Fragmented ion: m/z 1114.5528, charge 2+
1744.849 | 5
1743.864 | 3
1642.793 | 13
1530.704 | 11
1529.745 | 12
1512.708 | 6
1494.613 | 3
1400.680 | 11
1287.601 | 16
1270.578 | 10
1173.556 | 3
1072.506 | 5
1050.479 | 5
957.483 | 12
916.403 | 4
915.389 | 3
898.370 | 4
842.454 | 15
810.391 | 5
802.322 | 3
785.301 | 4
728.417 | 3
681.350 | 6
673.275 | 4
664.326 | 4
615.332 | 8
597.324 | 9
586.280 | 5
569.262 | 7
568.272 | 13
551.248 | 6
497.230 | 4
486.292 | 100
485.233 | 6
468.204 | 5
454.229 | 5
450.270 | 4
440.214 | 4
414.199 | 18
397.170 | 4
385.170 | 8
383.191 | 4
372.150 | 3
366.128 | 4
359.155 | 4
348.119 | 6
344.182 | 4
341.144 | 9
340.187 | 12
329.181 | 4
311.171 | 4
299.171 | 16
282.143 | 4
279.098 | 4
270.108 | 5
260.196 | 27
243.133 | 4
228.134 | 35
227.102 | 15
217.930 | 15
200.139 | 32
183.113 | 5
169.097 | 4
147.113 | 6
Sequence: NLADATIEINTDDNLEPELK (confidence 0.99)
Theoretical neutral mass: 2227.0856 Da | Mass error: +2.4 ppm | Share of listed intensity explained: 78% | Backbone bonds with an ion: 17 of 19 | From protein: von Willebrand factor A domain-containing protein 8 (VWA8, A3KMH1) | Protein positions: 701-720 | Species: Homo sapiens | Precursor neutral mass: 2227.091 Da | Order taken from the database: N1-L2, P17-E18
Explained peaks:
147.113  y1+
260.196  y2+
486.292  y4+
615.332  y5+
728.417  y6+
842.454  y7+
957.483  y8+
1072.506  y9+
1173.556  y10+
1287.601  y11+
1400.680  y12+
1529.745  y13+
1642.793  y14+
1743.864  y15+
228.134  b2+
299.171  b3+
414.199  b4+
485.233  b5+
586.280  b6+
597.324  y5-H2O+
1270.578  y11-NH3+
1512.708  y13-NH3+
282.143  b3-NH3+
397.170  b4-NH3+
468.204  b5-NH3+
568.272  b6-H2O+
569.262  b6-NH3+
681.350  b7-H2O+
810.391  b8-H2O+
200.139  a2+
227.102  int. EP
243.133  int. IE
311.171  int. INT-H2O
329.181  int. INT
340.187  int. LEP
344.182  int. TIE
359.155  int. ADAT
454.229  int. NLEP

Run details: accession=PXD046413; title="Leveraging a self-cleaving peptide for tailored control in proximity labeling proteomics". Species: Homo sapiens. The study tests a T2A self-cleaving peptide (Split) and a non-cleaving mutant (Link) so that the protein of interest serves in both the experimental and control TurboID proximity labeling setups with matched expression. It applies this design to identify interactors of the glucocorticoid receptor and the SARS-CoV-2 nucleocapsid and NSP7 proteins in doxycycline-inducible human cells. Recorded for this sample: material: cells; extract: streptavidin pull-down of biotinylated proteins. Proteins were proteolysed with trypsin. Spectrometer: Q Exactive HF. Processing: isotope clusters collapsed and converted to charge 1; other peaks left as measured.